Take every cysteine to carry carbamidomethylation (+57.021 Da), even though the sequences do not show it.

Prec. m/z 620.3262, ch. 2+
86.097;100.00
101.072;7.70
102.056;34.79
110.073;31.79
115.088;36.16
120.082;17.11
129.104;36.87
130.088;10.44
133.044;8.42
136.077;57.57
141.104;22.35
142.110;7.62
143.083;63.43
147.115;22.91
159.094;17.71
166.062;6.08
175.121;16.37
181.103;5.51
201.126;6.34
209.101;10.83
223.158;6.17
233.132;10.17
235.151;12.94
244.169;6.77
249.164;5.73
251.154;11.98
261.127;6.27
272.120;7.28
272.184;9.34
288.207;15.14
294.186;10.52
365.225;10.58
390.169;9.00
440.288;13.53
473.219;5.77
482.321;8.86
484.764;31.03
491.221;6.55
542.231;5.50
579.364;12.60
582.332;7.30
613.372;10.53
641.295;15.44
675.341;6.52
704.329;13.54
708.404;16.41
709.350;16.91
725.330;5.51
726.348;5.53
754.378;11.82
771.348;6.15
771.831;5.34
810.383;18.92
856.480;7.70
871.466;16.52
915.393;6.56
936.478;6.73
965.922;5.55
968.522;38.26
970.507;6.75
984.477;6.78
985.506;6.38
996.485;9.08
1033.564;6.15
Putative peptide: AAEPYETIAFK (99%)
Mods: none
Chemical formula: C58H86N12O18
Monoisotopic mass: 1238.6183 Da
Mass error: +15.8 ppm
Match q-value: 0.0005
Protein: Splicing factor 3A subunit 2 (SF3A2, Q15428)
Residues: 172-182
Observed mass: 1238.638 Da
Cleavage: one end was not made by the enzyme
Stretches of unproven order: E6-I8
Peaks accounted for: 86.097 L/I immonium, 102.056 E immonium, 115.088 a2, 120.082 F immonium, 129.104 y1-H2O, 130.088 y1-NH3, 136.077 Y immonium, 143.083 b2, 147.115 y1, 233.132 internal PY-CO, 261.127 internal PY, 294.186 y2, 365.225 y3, 390.169 internal EPY, 484.764 y8 2+, 491.221 internal PYET, 675.341 internal PYETIA, 708.404 y6, 871.466 y7, 968.522 y8

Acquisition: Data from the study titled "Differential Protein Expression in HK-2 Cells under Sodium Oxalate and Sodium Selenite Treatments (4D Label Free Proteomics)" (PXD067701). The sample under study is from Homo sapiens. Proteins were cut into peptides with trypsin. Acquired on Q Exactive with HCD.